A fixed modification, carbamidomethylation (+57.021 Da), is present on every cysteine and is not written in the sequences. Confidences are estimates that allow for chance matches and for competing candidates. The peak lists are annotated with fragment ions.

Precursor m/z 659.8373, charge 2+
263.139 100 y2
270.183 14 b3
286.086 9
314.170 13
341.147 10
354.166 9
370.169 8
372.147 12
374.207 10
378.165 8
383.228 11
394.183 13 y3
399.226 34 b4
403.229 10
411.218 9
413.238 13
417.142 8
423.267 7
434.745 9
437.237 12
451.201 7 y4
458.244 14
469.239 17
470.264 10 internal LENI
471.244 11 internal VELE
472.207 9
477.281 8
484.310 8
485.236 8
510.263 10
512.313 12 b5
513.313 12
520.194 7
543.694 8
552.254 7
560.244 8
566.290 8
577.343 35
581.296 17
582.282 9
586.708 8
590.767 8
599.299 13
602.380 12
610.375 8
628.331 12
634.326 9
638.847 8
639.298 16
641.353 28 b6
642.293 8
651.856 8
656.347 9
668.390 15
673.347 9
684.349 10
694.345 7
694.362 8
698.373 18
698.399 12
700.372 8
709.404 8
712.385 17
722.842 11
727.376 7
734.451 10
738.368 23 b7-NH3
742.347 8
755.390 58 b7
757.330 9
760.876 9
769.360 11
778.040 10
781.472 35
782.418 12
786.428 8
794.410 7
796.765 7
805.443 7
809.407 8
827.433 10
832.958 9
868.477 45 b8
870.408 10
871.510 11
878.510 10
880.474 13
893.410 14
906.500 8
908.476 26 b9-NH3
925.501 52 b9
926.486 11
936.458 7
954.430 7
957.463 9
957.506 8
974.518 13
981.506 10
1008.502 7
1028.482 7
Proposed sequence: AVVELENIGMPF
Probability correct: 0.99
Modified residues: none | Elemental formula: C60H95N13O18S | Theoretical neutral mass: 1317.6639 Da | Precursor error: -2.9 ppm | Bonds covered: 8 of 11 | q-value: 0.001 | Observed mass: 1317.660 Da | Specificity: one end was not made by the enzyme

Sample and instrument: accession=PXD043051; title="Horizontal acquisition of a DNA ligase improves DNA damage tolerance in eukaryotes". The biological material was derived from Adineta vaga. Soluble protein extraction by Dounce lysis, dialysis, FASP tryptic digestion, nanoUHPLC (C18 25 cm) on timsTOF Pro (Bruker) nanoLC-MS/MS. The sample: material: whole animal soluble protein extract. The peptides result from digestion with trypsin. The instrument was timsTOF Pro.